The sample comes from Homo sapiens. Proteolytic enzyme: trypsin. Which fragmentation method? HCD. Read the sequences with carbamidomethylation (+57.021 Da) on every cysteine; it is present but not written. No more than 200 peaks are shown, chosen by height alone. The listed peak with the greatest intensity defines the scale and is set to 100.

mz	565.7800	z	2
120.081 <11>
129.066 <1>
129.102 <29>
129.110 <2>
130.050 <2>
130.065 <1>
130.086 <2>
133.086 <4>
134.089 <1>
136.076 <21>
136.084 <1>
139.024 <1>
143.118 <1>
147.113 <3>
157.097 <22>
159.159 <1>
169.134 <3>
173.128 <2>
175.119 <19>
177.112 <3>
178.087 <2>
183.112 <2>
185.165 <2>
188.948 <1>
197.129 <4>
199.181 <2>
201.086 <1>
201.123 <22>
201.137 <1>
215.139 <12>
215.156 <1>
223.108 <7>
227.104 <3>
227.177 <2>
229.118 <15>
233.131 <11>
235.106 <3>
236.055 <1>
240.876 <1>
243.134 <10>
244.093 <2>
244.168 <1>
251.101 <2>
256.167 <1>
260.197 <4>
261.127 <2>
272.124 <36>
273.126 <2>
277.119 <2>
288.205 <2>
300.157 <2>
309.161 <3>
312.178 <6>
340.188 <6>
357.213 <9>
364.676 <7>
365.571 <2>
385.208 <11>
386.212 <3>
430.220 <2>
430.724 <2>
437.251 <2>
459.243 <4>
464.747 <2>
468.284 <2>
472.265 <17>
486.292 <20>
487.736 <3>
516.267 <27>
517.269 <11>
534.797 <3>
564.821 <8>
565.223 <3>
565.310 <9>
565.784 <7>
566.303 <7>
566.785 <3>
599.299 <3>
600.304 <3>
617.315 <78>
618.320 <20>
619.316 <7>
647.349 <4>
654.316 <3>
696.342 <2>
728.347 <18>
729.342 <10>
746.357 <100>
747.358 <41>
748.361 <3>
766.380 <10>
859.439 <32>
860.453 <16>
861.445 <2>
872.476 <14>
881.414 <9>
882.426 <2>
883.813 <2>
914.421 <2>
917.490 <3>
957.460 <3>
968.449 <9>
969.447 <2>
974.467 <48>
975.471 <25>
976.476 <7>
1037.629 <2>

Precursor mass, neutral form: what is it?
It is 1129.545 Da, since (m/z − 1.00728) × 2 gives that value.

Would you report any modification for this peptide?
Yes. Modification entry: carbamylation on the N-terminus.

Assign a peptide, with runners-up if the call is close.
[Carbamyl]-LDIETGFHR
Estimated confidence: 0.90

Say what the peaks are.
746.357 -> y6, 617.315 -> y5, 974.467 -> y8, 747.358 -> y6 isotope, 272.124 -> b2, 859.439 -> y7, 129.102 -> a1, 516.267 -> y4, 975.471 -> y8 isotope, 157.097 -> b1, 201.123 -> int DI-CO, 618.320 -> y5 isotope, 175.119 -> y1, 728.347 -> y6-H2O, 229.118 -> int DI, 215.139 -> int IE-CO, 120.081 -> F immonium, 385.208 -> b3, 517.269 -> y4 isotope, 243.134 -> int IE, 357.213 -> a3, 364.676 -> y6-H2O^2+, 565.784 -> prec^2+, 976.476 -> y8 2nd isotope, 312.178 -> y2, 459.243 -> y3, 599.299 -> y5-H2O, 748.361 -> y6 2nd isotope, 487.736 -> y8^2+, 600.304 -> y5-H2O isotope, 309.161 -> y5^2+, 386.212 -> b3 isotope, 300.157 -> y5-H2O^2+, 273.126 -> b2 isotope, 430.220 -> y7^2+

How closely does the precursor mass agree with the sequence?
By calculation the m/z is 565.7831, which means an error of -5.5 ppm.

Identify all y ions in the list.
y1, y2, y3, y4, y5, y6, y7 and y8.